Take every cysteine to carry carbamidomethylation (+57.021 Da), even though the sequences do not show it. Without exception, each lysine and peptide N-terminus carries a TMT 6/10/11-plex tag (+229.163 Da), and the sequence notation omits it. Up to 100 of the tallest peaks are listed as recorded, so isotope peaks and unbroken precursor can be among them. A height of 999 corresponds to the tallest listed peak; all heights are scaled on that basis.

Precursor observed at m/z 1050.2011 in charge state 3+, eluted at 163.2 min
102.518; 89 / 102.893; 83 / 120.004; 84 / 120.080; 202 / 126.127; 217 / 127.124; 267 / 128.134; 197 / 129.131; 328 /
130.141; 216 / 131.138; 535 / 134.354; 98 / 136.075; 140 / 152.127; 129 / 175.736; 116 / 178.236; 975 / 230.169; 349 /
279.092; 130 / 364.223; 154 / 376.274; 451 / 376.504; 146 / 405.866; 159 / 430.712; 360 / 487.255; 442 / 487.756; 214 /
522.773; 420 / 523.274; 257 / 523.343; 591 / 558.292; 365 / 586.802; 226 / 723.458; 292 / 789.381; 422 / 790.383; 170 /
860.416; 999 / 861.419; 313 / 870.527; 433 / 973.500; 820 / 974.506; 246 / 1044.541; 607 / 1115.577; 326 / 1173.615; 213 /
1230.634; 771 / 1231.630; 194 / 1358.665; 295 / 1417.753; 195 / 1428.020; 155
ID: EETAEALAAGADIGGFSVGGMDFSLFK
Conf.: 0.90
Other possibilities: -
Mods: only the fixed ones; Precursor error: -0.8 ppm; Intensity explained: 66%; Species: Felis catus
Marked peaks: 120.080: Imm-F | 126.127: tag reporter | 127.124: tag reporter | 128.134: tag reporter | 129.131: tag reporter | 130.141: tag reporter | 131.138: tag reporter | 230.169: whole tag | 376.274: y1 | 523.343: y2 | 723.458: y4 | 789.381: b5 | 790.383: b5 iso1 | 860.416: b6 | 861.419: b6 iso1 | 870.527: y5 | 973.500: b7 | 974.506: b7 iso1 | 1044.541: b8 | 1115.577: b9 | 1173.615: y8 | 1230.634: y9 | 1231.630: y9 iso1 | 1358.665: b12

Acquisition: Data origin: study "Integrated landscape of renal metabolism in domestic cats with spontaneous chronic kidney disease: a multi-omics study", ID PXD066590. Species: Felis catus. Recorded for this sample: material: kidney cortex. The proteins had been digested by trypsin. These spectra were measured on Orbitrap Fusion Lumos.